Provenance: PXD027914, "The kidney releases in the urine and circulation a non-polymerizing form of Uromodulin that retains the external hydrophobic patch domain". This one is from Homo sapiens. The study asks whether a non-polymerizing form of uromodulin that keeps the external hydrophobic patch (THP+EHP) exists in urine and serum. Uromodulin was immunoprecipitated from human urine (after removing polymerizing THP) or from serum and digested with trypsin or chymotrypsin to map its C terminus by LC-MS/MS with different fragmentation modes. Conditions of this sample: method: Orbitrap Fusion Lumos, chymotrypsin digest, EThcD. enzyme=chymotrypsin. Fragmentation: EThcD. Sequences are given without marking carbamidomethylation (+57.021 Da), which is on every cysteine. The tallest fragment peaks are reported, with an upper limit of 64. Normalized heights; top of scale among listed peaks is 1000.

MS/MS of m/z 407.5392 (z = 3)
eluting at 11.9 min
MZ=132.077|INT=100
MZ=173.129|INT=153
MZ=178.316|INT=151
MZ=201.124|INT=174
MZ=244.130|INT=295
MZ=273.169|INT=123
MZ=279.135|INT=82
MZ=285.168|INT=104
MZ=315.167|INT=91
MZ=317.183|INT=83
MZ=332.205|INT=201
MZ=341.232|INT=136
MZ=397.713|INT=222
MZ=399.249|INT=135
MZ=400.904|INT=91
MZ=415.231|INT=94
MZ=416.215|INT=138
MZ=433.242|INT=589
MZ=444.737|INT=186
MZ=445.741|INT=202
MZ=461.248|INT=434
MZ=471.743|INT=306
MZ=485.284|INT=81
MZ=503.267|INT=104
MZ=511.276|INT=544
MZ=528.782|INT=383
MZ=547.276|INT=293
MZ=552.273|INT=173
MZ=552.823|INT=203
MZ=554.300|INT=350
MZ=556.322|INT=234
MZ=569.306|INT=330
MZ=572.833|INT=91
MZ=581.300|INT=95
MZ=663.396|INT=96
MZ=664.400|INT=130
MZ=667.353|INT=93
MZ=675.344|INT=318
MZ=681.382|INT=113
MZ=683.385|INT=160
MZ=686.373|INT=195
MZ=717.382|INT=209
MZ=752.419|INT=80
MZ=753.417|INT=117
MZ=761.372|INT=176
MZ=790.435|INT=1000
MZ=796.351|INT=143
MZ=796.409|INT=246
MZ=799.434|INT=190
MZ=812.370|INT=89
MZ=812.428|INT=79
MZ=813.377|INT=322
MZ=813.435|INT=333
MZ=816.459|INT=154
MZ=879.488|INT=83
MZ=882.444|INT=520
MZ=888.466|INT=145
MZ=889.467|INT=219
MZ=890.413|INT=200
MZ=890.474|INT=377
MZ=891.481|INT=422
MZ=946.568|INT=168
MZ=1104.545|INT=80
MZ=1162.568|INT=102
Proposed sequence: TRGEDVRGAPY, probability 0.99
Mods: none; Chemical formula: C51H81N17O18; Calculated monoisotopic mass: 1219.5945 Da; Explained intensity: 25%; Bond coverage: 7 of 10; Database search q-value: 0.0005; From protein: Lysosomal phospholipase A and acyltransferase (PLA2G15, Q8NCC3); Species: Homo sapiens; Order not fixed by the main ion series: R2-G3, D5-V6, R7-G8
Explained peaks: {"279.135": "y2", "547.276": "z5", "761.372": "z7", "890.413": "z8", "552.273": "z10++", "471.743": "b9++", "332.205": "c3", "461.248": "c4", "675.344": "c6", "888.466": "c8", "444.737": "c8++", "528.782": "c10++", "1104.545": "z10+H", "796.409": "b7-H2O", "285.168": "internal RGA"}